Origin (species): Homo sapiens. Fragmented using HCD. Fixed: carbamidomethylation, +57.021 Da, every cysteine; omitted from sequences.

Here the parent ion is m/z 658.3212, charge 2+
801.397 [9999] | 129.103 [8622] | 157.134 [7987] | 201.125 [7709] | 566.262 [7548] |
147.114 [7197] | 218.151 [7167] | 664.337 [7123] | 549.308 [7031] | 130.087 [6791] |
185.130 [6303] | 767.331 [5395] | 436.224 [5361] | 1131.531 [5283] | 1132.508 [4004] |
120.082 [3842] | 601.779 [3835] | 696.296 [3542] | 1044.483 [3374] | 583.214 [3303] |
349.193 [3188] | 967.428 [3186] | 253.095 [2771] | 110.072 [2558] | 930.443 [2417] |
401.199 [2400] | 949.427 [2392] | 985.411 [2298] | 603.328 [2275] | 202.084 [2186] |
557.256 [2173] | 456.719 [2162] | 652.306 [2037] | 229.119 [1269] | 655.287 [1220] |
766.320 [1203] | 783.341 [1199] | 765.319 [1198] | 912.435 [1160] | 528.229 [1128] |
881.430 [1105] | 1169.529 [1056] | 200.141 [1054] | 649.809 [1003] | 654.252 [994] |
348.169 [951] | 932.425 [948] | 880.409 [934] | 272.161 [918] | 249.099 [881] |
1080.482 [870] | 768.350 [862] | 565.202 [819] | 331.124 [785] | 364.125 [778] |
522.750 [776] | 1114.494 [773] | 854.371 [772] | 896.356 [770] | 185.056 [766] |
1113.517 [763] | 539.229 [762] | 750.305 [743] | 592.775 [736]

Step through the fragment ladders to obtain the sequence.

From precursor m/z 658.3212 and charge 2+, the neutral mass comes to 1314.628 Da.

The y ions, taken from the C-terminus, build up from water plus a proton (19.018):
y1 147.114: +128.096 = K
y2 218.151: +71.037 = A
y3 349.193: +131.042 = M
y4 436.224: +87.031 = S
y5 549.308: +113.084 = L/I
y6 664.337: +115.029 = D
y7 801.397: +137.060 = H
y8 930.443: +129.046 = E
y9 1044.483: +114.040 = N
Step from the final y ion to the whole peptide (MH+): 271.15 = unidentified residues

b-ion series, N-terminus onward, starting at 1.007 (a proton):
b2 185.130: +184.123 = a gap that may be A + L/I (this step gives no order)
b3 272.161: +87.031 = S
b ion 652.306: +380.145 = unidentified residues
b ion 767.331: +115.025 = D
b ion 1169.529: +402.198 = unidentified residues
Delta mass, final b ion to full peptide (MH+ minus water): 128.10 = K

Combined: [184.123]SNEHDLSMAK. These steps give only the mass of each gap. Leu and Ile weigh the same, so both are written L.

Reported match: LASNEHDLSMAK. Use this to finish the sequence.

LA accounts for the 184.123 gap (calc. 184.121).
The peptide's calculated mass is 1314.624 Da.

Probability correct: 99%
Peak assignments: y1 147.114, y2 218.151, y3 349.193, y4 436.224, y5 549.308, y6 664.337, y7 801.397, y7^2+ 401.199, y8 930.443, y9 1044.483, y9^2+ 522.750, y10^2+ 566.262, y11^2+ 601.779, b2 185.130, b3 272.161, b6 652.306, b7 767.331, b11 1169.529, y1-H2O 129.103, y1-NH3 130.087, y2-H2O 200.141, y2-NH3 201.125, y8-H2O 912.435, y8-H2O^2+ 456.719, y10-H2O 1113.517, y10-NH3 1114.494, y10-H2O^2+ 557.256, y11-H2O^2+ 592.775, b7-NH3 750.305, b10-H2O 1080.482, a2 157.134, p-NH3^2+ 649.809, int(SN) 202.084, int(DL) 229.119, int(HD) 253.095, int(SNE) 331.124, immonium H 110.072